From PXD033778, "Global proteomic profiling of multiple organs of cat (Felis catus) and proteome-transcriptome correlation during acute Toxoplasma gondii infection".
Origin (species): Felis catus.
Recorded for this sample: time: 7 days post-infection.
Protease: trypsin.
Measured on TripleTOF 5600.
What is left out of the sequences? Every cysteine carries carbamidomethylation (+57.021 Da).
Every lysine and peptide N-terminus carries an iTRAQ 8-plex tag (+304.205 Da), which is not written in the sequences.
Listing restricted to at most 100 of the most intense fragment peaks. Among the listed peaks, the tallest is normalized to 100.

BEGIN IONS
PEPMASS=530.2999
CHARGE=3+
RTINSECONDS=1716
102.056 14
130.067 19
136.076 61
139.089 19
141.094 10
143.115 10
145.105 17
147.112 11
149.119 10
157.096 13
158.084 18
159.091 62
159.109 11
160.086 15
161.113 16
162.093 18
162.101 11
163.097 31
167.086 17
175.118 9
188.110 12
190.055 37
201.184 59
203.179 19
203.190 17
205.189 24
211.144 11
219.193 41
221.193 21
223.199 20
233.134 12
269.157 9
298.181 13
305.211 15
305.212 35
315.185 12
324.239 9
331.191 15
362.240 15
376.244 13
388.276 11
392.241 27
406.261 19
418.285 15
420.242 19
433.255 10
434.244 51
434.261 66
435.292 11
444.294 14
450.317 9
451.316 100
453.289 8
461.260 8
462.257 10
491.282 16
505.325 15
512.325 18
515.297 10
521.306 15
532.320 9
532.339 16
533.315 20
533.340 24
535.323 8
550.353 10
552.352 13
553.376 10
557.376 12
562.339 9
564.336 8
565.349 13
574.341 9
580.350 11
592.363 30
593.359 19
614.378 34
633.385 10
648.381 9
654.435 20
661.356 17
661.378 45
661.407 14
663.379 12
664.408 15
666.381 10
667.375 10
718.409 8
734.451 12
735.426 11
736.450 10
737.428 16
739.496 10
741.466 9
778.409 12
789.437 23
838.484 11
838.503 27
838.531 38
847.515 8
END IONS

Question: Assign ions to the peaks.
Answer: 451.316 = y1, 614.378 = y2, 533.315 = b2, 661.378 = b3, 789.437 = b4, 406.261 = a1, 505.325 = a2, 633.385 = a3, 102.056 = Imm-E, 136.076 = Imm-Y, 159.091 = Imm-W, 305.212 = whole tag

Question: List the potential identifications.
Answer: EVQQWYK
Estimated probability: 0.98